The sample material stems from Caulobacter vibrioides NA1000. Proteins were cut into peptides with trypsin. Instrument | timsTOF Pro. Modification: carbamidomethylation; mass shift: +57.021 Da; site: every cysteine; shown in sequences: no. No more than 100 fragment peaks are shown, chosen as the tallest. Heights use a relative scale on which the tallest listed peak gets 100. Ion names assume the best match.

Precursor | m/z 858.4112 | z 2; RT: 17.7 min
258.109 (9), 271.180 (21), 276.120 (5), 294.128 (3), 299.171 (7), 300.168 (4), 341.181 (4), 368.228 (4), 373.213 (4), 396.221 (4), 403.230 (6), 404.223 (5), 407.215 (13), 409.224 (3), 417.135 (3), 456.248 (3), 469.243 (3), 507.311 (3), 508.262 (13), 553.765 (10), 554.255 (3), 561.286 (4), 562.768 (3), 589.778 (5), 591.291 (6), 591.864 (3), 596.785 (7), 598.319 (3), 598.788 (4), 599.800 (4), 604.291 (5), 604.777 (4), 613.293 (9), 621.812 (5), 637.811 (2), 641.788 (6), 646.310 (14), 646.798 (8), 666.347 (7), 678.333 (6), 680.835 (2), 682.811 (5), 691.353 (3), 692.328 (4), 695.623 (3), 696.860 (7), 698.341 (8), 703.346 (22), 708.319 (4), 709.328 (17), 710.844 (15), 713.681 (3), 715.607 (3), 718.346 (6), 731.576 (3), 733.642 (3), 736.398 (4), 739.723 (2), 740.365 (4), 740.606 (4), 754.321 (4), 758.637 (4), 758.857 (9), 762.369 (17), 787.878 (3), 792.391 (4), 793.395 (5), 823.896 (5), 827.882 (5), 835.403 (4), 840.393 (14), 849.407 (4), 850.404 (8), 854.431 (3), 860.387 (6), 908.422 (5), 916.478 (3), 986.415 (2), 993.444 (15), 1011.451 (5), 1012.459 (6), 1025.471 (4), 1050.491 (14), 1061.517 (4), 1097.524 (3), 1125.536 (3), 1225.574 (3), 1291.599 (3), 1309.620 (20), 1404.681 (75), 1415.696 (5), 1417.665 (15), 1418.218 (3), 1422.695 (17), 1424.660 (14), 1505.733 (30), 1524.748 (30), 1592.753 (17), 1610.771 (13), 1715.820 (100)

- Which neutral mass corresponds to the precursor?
  Mass (neutral) 1714.808 Da, computed as (m/z − 1.00728) × 2.

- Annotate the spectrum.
  m/z 294.128: y3
m/z 407.215: y4
m/z 508.262: y5
m/z 1025.471: y12
m/z 1417.665: y16
m/z 709.328: y16(2+)
m/z 758.857: y17(2+)
m/z 299.171: b4
m/z 396.221: b5
m/z 691.353: b8
m/z 835.403: b10
m/z 1050.491: b13
m/z 604.777: b15(2+)
m/z 1309.620: b16
m/z 1422.695: b17
m/z 762.369: b18(2+)
m/z 1610.771: b19
m/z 276.120: y3-H2O
m/z 561.286: y6-H2O
m/z 1291.599: b16-H2O
m/z 646.310: b16-H2O(2+)
m/z 1404.681: b17-H2O
m/z 1505.733: b18-H2O
m/z 1592.753: b19-H2O
m/z 368.228: a5
m/z 849.407: parent-H2O(2+)
m/z 1715.820: parent

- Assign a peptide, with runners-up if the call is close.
  AAGVPGTHSGSGASATITSS (99%)

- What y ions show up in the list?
  y3, y4, y5, y12, y16 and y17.